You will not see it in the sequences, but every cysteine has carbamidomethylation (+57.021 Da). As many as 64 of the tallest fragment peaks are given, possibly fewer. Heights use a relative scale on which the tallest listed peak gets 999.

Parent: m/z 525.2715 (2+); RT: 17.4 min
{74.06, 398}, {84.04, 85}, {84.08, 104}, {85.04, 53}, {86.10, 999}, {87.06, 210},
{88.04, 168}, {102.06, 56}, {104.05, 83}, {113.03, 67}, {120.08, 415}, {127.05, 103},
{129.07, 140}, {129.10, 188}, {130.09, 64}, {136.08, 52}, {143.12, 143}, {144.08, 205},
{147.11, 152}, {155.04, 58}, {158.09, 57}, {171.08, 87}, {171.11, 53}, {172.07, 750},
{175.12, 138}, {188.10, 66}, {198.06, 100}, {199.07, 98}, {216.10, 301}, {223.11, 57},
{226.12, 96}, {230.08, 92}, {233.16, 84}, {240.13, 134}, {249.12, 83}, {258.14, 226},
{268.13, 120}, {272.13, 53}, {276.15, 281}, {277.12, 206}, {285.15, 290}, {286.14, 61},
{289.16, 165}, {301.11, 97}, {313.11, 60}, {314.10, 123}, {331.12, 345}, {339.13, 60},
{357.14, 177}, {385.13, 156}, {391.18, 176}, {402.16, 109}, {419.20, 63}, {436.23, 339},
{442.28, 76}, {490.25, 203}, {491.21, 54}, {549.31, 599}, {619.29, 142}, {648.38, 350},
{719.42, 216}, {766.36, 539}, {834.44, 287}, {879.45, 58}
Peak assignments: y1 175.12, y3 289.16, y4 436.23, y5 549.31, y6 648.38, y7 719.42, y8 834.44, b2 216.10, b3 331.12, b4 402.16, y1-NH3 158.09, y3-NH3 272.13, y4-NH3 419.20, b2-NH3 199.07, b3-H2O 313.11, b3-NH3 314.10, b4-NH3 385.13, a1 74.06, a2 188.10, int(AV-CO) 143.12, int(AV) 171.11, int(ND) 230.08, int(DAV) 286.14, int(NDA) 301.11, Imm-L/I 86.10, Imm-N 87.06, Imm-D 88.04, Imm-F 120.08
Peptide matches: {"TNDAVLFGGR": "almost certain"}
Mods: none | Chemical formula: C45H72N14O15 | Monoisotopic mass: 1048.5302 Da | Intensity explained: 53% | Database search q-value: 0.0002 | Source protein: Methenyltetrahydromethanopterin cyclohydrolase (mch, O26867) | Taxon: Methanothermobacter thermautotrophicus | Neutral mass: 1048.528 Da | Order not shown by the fragments: T1-N2
Likely co-fragmented peptide: NGIFEVDEK, charge 2, m/z 525.76; its peaks: y1 147.11, b2 172.07, y2 276.15, b3 285.15, y3 391.18, y4 490.25, y5 619.29, y6 766.36, y7 879.45

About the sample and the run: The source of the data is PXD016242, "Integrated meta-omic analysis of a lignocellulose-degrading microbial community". Cells separated from substrate by centrifugation, bead-beating lysis, SDS-PAGE with each lane cut into 16 slices, in-gel trypsin digestion, C18 desalting; nanoLC-MS/MS on Q Exactive, 90 min gradient, data-dependent top-10, label-free quantification. The sample: organism: SEM1b microbial consortium (Ruminiclostridium thermocellum, Coprothermobacter proteolyticus, Methanothermobacter thermautotrophicus and others); material: cells from culture; medium: spruce cellulose medium; time: 18 h. Enzymatic digestion was performed using trypsin. Setup: Q Exactive, HCD.